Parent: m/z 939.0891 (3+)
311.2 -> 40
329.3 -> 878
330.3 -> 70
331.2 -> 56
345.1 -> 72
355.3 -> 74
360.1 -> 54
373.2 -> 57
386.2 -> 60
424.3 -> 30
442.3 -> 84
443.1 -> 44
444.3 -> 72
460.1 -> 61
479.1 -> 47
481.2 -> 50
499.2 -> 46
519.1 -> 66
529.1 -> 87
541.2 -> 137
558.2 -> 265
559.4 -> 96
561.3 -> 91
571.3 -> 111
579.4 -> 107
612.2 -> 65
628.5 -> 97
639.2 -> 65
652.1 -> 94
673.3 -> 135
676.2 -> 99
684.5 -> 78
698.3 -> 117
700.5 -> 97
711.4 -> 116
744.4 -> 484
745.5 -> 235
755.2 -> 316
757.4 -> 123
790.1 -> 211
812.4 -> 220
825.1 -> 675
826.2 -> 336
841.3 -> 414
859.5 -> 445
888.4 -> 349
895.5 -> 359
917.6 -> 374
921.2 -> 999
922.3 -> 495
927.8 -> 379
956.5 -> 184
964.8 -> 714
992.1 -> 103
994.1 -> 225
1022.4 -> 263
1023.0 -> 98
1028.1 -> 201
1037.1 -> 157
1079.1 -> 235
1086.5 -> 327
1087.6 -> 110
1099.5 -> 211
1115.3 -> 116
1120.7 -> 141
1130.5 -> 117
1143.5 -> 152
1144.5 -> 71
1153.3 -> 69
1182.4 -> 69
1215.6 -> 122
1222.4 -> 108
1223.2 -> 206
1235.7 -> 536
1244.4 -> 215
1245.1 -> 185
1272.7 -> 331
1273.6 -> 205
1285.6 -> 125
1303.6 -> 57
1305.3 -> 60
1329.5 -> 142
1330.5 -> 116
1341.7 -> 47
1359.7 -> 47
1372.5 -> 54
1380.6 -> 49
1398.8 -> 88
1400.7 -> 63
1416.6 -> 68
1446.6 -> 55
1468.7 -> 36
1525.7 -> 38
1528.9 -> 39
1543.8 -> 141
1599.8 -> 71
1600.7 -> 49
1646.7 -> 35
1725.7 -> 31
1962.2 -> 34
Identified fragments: 329.3 (y(3)) | 444.3 (y(4)) | 558.2 (y(5)) | 673.3 (y(6)) | 744.4 (y(7)) | 859.5 (y(8)) | 1086.5 (y(10)) | 1215.6 (y(11)) | 1400.7 (y(13)) | 757.4 (y(14)(2+)) | 964.8 (y(18)(2+)) | 1022.4 (y(19)(2+)) | 1222.4 (y(23)(2+)) | 373.2 (b(3)) | 460.1 (b(4)) | 888.4 (b(8)) | 652.1 (b(12)(2+)) | 1543.8 (b(14)) | 1244.4 (b(23)(2+)) | 311.2 (y(3)-H2O) | 541.2 (y(5)-NH3) | 355.3 (b(3)-H2O) | 442.3 (b(4)-H2O) | 571.3 (b(5)-H2O) | 1099.5 (b(11)-NH3) | 1285.6 (b(12)-NH3) | 1525.7 (b(14)-H2O) | 1120.7 (b(21)-H2O(2+)) | 345.1 (a(3)) | 1272.7 (y(12) or b(24)(2+)) | 559.4 (y(5) M+1) | 745.5 (y(7) M+1) | 1087.6 (y(10) M+1)
Candidate: EDKSEAIDGNGE[Carbamidomethyl]IKGENIDADNDGPR
P(correct): 0.70

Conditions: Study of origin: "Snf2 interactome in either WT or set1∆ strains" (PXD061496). The specimen is from Saccharomyces cerevisiae. Sample conditions: material: Snf2-GFP affinity purification; extract: GFP nanobody pull-down, in-gel trypsin digest. The digesting enzyme was trypsin. The mass spectrometer used for acquisition was Orbitrap Fusion. The fragment scans are low resolution (about ±0.5 m/z).